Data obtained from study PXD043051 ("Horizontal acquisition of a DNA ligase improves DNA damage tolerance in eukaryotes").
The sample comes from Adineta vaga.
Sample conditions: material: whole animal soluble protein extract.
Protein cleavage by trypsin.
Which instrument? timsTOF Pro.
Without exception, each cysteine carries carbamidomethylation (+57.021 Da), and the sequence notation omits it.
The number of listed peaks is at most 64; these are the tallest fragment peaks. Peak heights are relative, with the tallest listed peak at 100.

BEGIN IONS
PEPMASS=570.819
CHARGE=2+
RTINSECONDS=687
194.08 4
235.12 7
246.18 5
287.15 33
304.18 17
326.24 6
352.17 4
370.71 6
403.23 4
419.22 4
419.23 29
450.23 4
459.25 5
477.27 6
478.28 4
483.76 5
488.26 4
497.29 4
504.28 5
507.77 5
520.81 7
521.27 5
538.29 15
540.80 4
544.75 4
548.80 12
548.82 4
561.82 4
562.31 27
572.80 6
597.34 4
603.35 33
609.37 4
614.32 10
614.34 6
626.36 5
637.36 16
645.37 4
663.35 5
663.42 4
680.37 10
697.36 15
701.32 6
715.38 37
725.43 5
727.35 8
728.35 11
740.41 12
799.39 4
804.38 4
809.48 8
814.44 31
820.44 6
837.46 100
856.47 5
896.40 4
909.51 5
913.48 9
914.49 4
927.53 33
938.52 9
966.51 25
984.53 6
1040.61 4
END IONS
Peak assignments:
b2-NH3 287.15
b2 304.18
y6++ 370.71
y3 403.23
b7++ 419.23
b8++ 483.76
y8++ 497.29
y4 504.28
b4-NH3 521.27
b4 538.29
precursor-H2O++ 561.82
precursor-NH3++ 562.31
y5 603.35
a5 609.37
b5 637.36
int(PHVTVE) 663.35
y6 740.41
a7 809.48
b7-NH3 820.44
b7 837.46
a8 938.52
b8 966.51
Best candidate: FRPHVTVER (0.99)
Calculated monoisotopic mass: 1139.6200 Da | Explained intensity: 53% | Protein: Uncharacterized protein (EDS130_LOCUS19195, A0A816BPM1) | Location: 291-299 | Neutral mass: 1139.623 Da | Peptide ends: one end was not made by the enzyme | Residues the ladder does not order: none